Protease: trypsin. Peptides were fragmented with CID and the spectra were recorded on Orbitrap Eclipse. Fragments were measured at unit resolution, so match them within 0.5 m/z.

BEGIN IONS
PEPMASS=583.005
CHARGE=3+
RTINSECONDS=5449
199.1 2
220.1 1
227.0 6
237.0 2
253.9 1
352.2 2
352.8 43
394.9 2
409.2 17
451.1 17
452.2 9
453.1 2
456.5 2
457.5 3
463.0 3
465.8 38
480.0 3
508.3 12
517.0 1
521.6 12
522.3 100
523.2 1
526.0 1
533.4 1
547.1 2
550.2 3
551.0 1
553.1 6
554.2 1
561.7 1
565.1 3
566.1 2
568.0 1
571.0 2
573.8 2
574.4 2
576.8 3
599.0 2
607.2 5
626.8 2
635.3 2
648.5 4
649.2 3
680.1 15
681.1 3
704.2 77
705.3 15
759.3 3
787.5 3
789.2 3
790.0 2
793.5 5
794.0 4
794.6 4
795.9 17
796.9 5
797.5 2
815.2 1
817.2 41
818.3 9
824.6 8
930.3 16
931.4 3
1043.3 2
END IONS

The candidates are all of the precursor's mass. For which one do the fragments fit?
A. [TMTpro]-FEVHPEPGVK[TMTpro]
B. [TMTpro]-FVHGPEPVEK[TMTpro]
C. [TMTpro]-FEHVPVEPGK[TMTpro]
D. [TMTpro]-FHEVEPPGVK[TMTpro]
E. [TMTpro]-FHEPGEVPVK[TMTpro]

[TMTpro]-FEVHPEPGVK[TMTpro], listed as A.

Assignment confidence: 99%
Marked peaks: [(451.1, "y(1)+"), (550.2, "y(2)+"), (607.2, "y(3)+"), (704.2, "y(4)+"), (352.8, "y(4)++"), (930.3, "y(6)+"), (465.8, "y(6)++"), (680.1, "b(3)+"), (817.2, "b(4)+"), (409.2, "b(4)++"), (457.5, "b(5)++"), (1043.3, "b(6)+"), (522.3, "b(6)++"), (649.2, "b(9)++"), (553.1, "a(2)+"), (789.2, "a(4)+"), (551.0, "y(2)+ iso1"), (681.1, "b(3)+ iso1"), (705.3, "y(4)+ iso1"), (818.3, "b(4)+ iso1"), (931.4, "y(6)+ iso1")]